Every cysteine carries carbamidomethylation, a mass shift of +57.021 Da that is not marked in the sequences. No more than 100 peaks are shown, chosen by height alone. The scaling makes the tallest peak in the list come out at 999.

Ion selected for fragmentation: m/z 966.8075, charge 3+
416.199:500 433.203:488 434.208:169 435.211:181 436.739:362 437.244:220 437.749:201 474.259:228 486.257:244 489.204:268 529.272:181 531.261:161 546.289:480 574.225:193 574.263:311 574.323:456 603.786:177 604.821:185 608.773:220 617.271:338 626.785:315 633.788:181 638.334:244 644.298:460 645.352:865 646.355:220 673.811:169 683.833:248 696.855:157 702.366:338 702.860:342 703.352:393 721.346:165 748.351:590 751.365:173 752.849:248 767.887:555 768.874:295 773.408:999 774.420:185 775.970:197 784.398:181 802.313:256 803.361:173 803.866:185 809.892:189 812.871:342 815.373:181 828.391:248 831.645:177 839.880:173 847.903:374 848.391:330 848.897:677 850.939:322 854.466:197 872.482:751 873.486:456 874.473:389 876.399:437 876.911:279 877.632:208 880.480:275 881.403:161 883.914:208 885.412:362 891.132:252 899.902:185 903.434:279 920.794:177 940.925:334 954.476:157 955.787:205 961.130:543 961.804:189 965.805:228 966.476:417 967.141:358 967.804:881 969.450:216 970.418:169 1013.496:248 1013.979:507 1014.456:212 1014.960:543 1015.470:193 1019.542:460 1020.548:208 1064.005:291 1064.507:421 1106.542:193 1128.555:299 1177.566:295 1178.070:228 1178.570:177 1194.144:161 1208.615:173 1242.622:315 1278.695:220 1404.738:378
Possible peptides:
#1 GTAWLDTGTFNSLMQAGQFVQVLEER: likely
#2 GTAWLDTGTFNSLMQAGQFVQVIEER: unlikely
Assignments (first sequence): b4 at 416.199 | y3 at 433.203 | y3 isotope at 434.208 | y7++ at 436.739 | y7++ isotope at 437.244 | y7++ 2nd isotope at 437.749 | b5 at 529.272 | y4 at 546.289 | y11++ at 638.334 | b6 at 644.298 | y5 at 645.352 | y5 isotope at 646.355 | y12++ at 702.366 | y13++ at 767.887 | y6 at 773.408 | y7-H2O at 854.466 | y7 at 872.482 | y7 isotope at 873.486 | b9-H2O at 885.412 | b9 at 903.434 | precursor-NH3+++ at 961.130 | y8 at 1019.542 | y8 isotope at 1020.548

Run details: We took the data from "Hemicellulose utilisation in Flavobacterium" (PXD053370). Origin (species): Flavobacterium sp. F52. The sample: material: whole cells; medium: minimal A medium with glucose. The protease here was trypsin. Acquired on Orbitrap Fusion.